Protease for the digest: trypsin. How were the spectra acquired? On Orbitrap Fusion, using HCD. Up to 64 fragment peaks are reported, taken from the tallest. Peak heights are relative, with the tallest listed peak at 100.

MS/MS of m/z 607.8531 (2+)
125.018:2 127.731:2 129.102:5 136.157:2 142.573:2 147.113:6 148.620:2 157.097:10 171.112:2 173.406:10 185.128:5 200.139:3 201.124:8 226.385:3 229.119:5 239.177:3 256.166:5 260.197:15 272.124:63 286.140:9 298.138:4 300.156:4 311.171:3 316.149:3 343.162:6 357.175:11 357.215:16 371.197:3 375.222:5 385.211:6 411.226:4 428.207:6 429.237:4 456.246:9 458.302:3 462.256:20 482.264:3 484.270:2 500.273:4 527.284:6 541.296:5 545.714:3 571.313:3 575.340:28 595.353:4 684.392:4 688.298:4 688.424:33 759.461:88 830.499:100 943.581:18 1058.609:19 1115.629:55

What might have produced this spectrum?
VGDLAALLSDLK (confidence 99%)

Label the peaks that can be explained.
[(129.102, "a2"), (147.113, "y1"), (157.097, "b2"), (185.128, "int LA"), (201.124, "int LS"), (229.119, "int DL"), (256.166, "int LAA"), (260.197, "y2"), (272.124, "b3"), (286.140, "int GDL"), (298.138, "int LSD-H2O"), (300.156, "int DLA"), (316.149, "int LSD"), (357.175, "int GDLA"), (357.215, "y3-H2O"), (375.222, "y3"), (385.211, "b4"), (429.237, "int LLSD"), (456.246, "b5"), (462.256, "y4"), (527.284, "b6"), (575.340, "y5"), (688.424, "y6"), (759.461, "y7"), (830.499, "y8"), (943.581, "y9"), (1058.609, "y10"), (1115.629, "y11")]

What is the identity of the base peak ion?
m/z 830.499 is due to y8, that is, the last 8 residues (AALLSDLK), charge 1+.

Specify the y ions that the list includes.
y1, y2, y3, y4, y5, y6, y7, y8, y9, y10 and y11.

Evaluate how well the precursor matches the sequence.
The mass error is -0.1 ppm, as the calculated m/z is 607.8532.

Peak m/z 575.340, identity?
Identity of m/z 575.340: y5 - the last 5 residues (LSDLK), charge 1+.